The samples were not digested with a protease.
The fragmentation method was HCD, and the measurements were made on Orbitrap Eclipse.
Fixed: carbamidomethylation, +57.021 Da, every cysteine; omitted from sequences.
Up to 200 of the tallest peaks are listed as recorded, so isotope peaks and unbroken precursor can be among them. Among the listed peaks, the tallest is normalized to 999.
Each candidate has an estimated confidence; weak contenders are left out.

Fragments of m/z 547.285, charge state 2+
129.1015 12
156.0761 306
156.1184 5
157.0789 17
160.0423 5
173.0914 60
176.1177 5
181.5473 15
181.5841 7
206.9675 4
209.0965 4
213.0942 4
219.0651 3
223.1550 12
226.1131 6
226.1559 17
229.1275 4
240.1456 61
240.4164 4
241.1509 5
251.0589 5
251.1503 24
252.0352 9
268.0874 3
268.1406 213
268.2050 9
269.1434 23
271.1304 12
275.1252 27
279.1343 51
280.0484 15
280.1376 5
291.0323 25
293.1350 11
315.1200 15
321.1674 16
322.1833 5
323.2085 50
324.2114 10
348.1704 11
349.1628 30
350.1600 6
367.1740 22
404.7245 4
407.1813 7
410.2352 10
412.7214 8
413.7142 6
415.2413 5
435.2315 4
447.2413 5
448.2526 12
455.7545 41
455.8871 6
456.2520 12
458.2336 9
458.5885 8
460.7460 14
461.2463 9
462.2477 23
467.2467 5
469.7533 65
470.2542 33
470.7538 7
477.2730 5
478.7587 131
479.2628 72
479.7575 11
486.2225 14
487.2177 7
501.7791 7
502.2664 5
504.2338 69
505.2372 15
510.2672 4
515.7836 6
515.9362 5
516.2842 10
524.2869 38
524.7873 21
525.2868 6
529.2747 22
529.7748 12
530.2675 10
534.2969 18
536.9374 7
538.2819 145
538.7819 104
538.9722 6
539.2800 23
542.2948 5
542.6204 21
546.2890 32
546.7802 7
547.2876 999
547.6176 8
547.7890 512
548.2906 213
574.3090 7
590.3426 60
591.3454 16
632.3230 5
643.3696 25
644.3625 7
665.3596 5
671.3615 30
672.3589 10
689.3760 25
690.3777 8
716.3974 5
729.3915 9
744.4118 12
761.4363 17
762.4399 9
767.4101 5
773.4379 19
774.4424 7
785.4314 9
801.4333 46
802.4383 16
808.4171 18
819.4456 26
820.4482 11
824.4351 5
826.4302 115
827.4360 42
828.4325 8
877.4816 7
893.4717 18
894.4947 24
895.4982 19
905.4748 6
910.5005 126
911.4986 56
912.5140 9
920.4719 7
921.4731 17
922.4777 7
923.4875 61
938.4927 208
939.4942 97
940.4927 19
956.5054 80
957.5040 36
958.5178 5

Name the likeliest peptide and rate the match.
{"(pyro)-QRPPKPGGHH": 0.99}

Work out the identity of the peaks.
547.2876 [precursor++]; 547.7890 [precursor++ isotope]; 156.0761 [y1]; 548.2906 [precursor++ 2nd isotope]; 268.1406 [b2]; 938.4927 [b9]; 538.2819 [precursor-H2O++]; 910.5005 [a9]; 826.4302 [y8]; 538.7819 [precursor-H2O++ isotope]; 939.4942 [b9 isotope]; 504.2338 [y5]; 469.7533 [b9++]; 240.1456 [a2]; 590.3426 [b5]; 911.4986 [a9 isotope]; 323.2085 [internal PPK]; 801.4333 [b8]; 827.4360 [y8 isotope]; 470.2542 [b9++ isotope]; 349.1628 [internal PGGH]; 275.1252 [y2-H2O]; 539.2800 [precursor-H2O++ 2nd isotope]; 269.1434 [b2 isotope]; 462.2477 [b4]; 940.4927 [b9 2nd isotope]; 773.4379 [a8]; 226.1559 [internal PK]; 921.4731 [b9-NH3]; 157.0789 [y1 isotope]; 591.3454 [b5 isotope]; 802.4383 [b8 isotope]; 505.2372 [y5 isotope]; 460.7460 [b9-H2O++]; 744.4118 [b7]; 293.1350 [y2]; 348.1704 [b3-NH3]; 324.2114 [internal PPK isotope]; 461.2463 [b9-H2O++ isotope]; 729.3915 [y7]; 828.4325 [y8 2nd isotope]; 407.1813 [y4]; 574.3090 [internal PKPGGH]; 920.4719 [b9-H2O]; 774.4424 [a8 isotope]; 470.7538 [b9++ 2nd isotope]; 922.4777 [b9-NH3 isotope]; 350.1600 [y3]; 413.7142 [y8++]; 241.1509 [a2 isotope]; 632.3230 [y6]

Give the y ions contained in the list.
y1, y2, y3, y4, y5, y6, y7 and y8.